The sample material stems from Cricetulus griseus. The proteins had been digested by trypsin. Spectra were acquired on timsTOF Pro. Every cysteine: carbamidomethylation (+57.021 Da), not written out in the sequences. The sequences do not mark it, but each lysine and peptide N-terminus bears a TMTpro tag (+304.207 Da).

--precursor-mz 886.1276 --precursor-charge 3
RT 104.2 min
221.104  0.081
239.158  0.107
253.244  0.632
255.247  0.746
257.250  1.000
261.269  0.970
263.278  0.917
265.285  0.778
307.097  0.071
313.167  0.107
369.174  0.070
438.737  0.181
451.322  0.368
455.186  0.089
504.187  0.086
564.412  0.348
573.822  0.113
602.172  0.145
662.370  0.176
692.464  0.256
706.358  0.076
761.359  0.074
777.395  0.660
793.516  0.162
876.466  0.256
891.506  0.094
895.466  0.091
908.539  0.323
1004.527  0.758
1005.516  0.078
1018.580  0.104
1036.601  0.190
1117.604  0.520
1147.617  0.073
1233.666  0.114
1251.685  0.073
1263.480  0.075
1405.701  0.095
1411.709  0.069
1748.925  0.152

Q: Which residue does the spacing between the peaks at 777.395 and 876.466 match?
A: Here the gap is 99.071, a match for valine (V) with its residue mass of 99.068.

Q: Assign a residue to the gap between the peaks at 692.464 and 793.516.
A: The peaks are 101.052 apart, matching threonine (T) with residue mass 101.048.

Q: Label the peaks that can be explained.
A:
451.322: y1 +K
564.412: y2 +I
692.464: y3 +Q
793.516: y4 +T
908.539: y5 +D
1036.601: y6 +Q
1251.685: y8 +SQ
1411.709: y9 +C
706.358: y9++
662.370: b3 +ELD
777.395: b4 +D
876.466: b5 +V
1004.527: b6 +Q
1117.604: b7 +I
1405.701: b9 +QC
891.506: y5-NH3
1018.580: y6-H2O
1147.617: y7-NH3
573.822: y7-H2O++
1233.666: y8-H2O
504.187: int QCSQ

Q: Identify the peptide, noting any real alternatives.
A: ELDDVQIQCSQQDTQIK 99%